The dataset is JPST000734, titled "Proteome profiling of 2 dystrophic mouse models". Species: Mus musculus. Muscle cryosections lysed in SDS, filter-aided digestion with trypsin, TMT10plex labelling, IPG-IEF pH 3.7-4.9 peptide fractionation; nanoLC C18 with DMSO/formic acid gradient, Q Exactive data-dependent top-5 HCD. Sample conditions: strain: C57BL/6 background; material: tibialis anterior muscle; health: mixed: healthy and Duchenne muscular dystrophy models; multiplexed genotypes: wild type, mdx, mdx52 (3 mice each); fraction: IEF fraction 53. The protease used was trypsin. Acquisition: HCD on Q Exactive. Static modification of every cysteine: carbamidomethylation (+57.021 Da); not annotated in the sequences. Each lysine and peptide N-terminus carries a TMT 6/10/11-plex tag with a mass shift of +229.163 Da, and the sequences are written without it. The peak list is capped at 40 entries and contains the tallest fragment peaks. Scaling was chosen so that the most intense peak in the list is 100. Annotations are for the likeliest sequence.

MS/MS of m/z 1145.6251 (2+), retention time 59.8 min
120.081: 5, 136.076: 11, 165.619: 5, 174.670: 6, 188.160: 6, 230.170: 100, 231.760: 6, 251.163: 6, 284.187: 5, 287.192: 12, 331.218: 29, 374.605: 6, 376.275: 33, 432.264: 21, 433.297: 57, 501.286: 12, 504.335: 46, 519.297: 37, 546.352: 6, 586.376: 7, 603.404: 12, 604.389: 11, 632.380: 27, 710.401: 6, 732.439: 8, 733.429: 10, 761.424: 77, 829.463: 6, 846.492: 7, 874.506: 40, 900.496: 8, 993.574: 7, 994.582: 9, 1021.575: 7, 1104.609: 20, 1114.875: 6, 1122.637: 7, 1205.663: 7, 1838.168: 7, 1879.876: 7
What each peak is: y1 376.275; y2 433.297; y3 504.335; y4 603.404; y5 732.439; y6 846.492; y8 1122.637; b1 331.218; b2 432.264; b3 519.297; b4 632.380; b5 761.424; b6 874.506; b7 1021.575; y4-NH3 586.376; y6-NH3 829.463; b3-H2O 501.286; b8-CH4SO 1104.609; a4 604.389; a5 733.429; a7 993.574; Imm-F 120.081; Imm-Y 136.076; tag ion 230.170; a7+i 994.582
Possible identities:
  TTSLELFM(+15.99)YLNEVAGK (firm, 99%)
Mods: oxidation on M8 | Elemental formula: C98[13C]8H170N20[15N]2O31S | Mass error: +1.1 ppm | Bonds covered: 14 of 15 | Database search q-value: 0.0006 | Protein: Argininosuccinate synthase (Ass1, P16460) | Precursor neutral mass: 2289.236 Da